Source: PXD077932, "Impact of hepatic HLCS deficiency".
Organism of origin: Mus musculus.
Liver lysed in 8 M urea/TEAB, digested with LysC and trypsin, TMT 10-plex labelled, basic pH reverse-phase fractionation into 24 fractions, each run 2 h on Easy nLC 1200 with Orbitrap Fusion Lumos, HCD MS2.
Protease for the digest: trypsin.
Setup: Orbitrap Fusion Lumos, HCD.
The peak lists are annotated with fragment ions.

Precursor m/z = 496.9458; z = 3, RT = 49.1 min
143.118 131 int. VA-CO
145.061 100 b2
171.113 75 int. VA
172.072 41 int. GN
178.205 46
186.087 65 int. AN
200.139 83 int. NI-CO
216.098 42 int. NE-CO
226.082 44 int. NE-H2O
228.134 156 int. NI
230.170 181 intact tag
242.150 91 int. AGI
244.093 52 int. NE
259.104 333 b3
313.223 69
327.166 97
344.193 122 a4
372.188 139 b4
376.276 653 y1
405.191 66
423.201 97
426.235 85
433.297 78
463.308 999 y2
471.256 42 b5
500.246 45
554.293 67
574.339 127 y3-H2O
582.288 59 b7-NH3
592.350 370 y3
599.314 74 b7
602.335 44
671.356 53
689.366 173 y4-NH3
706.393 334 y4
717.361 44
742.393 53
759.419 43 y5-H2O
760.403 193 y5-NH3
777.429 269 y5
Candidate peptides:
1. SGNIVAGIANESK[+229.1629] | secure
Molecular formula: C60[13C]4H110N17[15N]O22 | Bonds covered: 10 of 12 | Protein: GMP synthase [glutamine-hydrolyzing] (Gmps, Q3THK7) | Residues: 170-182 | Neutral mass: 1487.816 Da